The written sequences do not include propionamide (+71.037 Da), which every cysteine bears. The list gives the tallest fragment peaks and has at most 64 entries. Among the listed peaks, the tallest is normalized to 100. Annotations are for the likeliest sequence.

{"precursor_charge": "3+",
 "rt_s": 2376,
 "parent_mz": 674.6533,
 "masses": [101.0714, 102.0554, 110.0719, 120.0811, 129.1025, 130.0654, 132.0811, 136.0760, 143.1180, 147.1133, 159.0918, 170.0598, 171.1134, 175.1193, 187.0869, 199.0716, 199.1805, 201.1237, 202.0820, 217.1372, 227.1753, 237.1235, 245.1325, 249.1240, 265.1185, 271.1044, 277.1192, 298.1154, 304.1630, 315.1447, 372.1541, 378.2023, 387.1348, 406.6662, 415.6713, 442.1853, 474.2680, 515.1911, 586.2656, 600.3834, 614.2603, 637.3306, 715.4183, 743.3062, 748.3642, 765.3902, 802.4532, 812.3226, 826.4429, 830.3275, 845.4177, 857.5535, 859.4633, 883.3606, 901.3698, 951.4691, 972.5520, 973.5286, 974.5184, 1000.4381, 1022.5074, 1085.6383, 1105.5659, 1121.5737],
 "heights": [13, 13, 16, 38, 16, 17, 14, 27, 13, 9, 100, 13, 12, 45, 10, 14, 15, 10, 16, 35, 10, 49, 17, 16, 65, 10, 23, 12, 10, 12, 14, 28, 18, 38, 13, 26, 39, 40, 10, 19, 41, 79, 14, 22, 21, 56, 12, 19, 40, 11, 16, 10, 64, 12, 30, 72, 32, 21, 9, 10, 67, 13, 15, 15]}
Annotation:
175.1193 → y1 +R
304.1630 → y2 +E
474.2680 → y4 +GI
637.3306 → y5 +Y
765.3902 → y6 +Q
951.4691 → y7 +W
1022.5074 → y8 +A
1121.5737 → y9 +V
387.1348 → b3 +PCD
515.1911 → b4 +Q
614.2603 → b5 +V
743.3062 → b6 +E
830.3275 → b7 +S
901.3698 → b8 +A
1000.4381 → b9 +V
748.3642 → y6-NH3
812.3226 → b7-H2O
883.3606 → b8-H2O
586.2656 → a5
143.1180 → int AV-CO
171.1134 → int AV
315.1447 → int WQ
101.0714 → Imm-Q
102.0554 → Imm-E
136.0760 → Imm-Y
159.0918 → Imm-W
Proposed peptides:
- PCDQVESAVAWQYGIER (confidence 0.99)
Modifications: only the fixed ones
Error: +3.4 ppm
Share of listed intensity explained: 50%
Bonds covered: 13 of 16
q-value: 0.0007

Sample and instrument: The digest was prepared with trypsin. Acquisition was done on Q Exactive.